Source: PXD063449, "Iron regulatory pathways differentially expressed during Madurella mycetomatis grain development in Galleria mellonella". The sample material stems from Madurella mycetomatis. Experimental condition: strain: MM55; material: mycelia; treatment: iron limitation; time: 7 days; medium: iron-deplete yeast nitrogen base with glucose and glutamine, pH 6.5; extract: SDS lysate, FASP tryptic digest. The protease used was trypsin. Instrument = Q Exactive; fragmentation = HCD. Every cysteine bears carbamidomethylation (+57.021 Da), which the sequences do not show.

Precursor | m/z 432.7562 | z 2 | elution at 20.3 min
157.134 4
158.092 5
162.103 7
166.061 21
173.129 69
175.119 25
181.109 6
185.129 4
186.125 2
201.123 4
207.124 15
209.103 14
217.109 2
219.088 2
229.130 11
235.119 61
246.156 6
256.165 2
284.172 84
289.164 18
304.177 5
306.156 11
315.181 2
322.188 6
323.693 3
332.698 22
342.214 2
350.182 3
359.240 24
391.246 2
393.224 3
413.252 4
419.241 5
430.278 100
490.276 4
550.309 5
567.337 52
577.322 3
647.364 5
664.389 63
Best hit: SLPHAIAR, very strong, 99%
Formula: C38H65N13O10
Calculated monoisotopic mass: 863.4977 Da
Precursor error: +0.1 ppm
Cleavages seen: 6 of 7
From protein: Actin (MMYC01_205364, A0A175W1E5)
What each peak is:
175.119	y1
246.156	y2
359.240	y3
430.278	y4
567.337	y5
284.172	y5(2+)
664.389	y6
332.698	y6(2+)
201.123	b2
158.092	y1-NH3
229.130	y2-NH3
342.214	y3-NH3
413.252	y4-NH3
550.309	y5-NH3
647.364	y6-NH3
173.129	a2
157.134	internal AI-CO
181.109	internal HA-CO
185.129	internal AI
207.124	internal PH-CO
209.103	internal HA
235.119	internal PH
256.165	internal AIA
306.156	internal PHA
322.188	internal HAI
393.224	internal HAIA
419.241	internal LPHA
490.276	internal PHAIA